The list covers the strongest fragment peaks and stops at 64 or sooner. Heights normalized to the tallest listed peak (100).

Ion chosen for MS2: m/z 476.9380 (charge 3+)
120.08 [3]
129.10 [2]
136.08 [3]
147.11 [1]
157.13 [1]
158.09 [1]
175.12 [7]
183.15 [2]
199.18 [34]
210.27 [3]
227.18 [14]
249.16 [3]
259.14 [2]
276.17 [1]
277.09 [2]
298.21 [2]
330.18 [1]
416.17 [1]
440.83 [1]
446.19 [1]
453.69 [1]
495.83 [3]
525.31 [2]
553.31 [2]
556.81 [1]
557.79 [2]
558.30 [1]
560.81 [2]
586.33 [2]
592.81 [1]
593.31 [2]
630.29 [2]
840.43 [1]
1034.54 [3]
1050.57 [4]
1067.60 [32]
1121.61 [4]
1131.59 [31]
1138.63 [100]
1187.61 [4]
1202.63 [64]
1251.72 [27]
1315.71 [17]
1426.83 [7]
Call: IIAPIRDM(ox)NLTR (prob. 99%)
Chemical formula: C61H109N19O18S | Monoisotopic mass: 1427.7919 Da | Bond coverage: 6 of 11 | Source protein: Argininosuccinate synthase (argG, A0A060HL48) | Residues: 148-159
Fragment assignments: 158.09 -> y1-NH3, 175.12 -> y1, 199.18 -> a2, 227.18 -> b2, 259.14 -> y2-NH3, 276.17 -> y2, 298.21 -> b3, 557.79 -> y9-NH3^2, 586.33 -> y5-CH4SO, 592.81 -> y10-H2O^2, 593.31 -> y10-NH3^2, 1034.54 -> y8, 1067.60 -> y9-CH4SO, 1131.59 -> y9, 1138.63 -> y10-CH4SO, 1202.63 -> y10, 1251.72 -> y11-CH4SO, 1315.71 -> y11

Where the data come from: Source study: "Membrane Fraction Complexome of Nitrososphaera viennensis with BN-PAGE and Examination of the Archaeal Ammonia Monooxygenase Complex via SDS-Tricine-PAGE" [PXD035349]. This one is from Nitrososphaera viennensis EN76. The study characterises the membrane protein complexes of the ammonia-oxidizing archaeon Nitrososphaera viennensis to determine the subunit composition of the ammonia monooxygenase (AMO) complex. Membrane proteins from bioreactor-grown cells were separated by blue native PAGE, and gel bands were analysed by proteomics. The main AMO band was further resolved by SDS-Tricine-PAGE, and an AmoC band was digested with trypsin, chymotrypsin or GluC to distinguish AmoC homologs. The proteins were cleaved with trypsin. The measurements were made on Q Exactive HF. Processing: isotope clusters collapsed and converted to charge 1; other peaks left as measured.